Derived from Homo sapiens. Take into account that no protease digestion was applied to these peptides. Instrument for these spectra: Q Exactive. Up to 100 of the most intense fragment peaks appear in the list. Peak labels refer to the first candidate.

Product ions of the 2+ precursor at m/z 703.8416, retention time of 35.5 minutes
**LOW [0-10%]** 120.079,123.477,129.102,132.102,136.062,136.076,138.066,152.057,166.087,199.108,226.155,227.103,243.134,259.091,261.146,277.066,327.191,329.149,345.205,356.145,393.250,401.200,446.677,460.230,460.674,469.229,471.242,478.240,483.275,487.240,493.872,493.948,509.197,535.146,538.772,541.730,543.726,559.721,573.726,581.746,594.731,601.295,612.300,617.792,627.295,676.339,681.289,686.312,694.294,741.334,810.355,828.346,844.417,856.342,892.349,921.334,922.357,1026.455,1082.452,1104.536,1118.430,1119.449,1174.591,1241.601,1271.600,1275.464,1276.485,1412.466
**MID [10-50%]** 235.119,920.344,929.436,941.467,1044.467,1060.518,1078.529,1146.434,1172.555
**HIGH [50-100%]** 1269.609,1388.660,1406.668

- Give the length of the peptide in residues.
  Number of residues: 11.

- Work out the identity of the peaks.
  166.09 y1, 329.15 y2, 929.44 y7, 1044.47 y8, 1172.56 y9, 1269.61 y10, 235.12 b2, 478.24 b4, 1078.53 b9, 1241.60 b10, 1026.46 y8-H2O, 345.21 b3-H2O, 460.23 b4-H2O, 1060.52 b9-H2O, 612.30 b10-H2O++, 1406.67 prec, 226.16 internal-PK, 120.08 immonium F, 136.08 immonium Y

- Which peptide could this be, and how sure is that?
  HPKDIRESDYF
Est. probability: 99%

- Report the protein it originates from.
  Dolichyl-diphosphooligosaccharide--protein glycosyltransferase subunit STT3B (STT3B, Q8TCJ2), residues 686 to 696.

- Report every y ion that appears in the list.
  y1, y2, y7, y8, y9 and y10.

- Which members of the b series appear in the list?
  b2, b4, b9 and b10.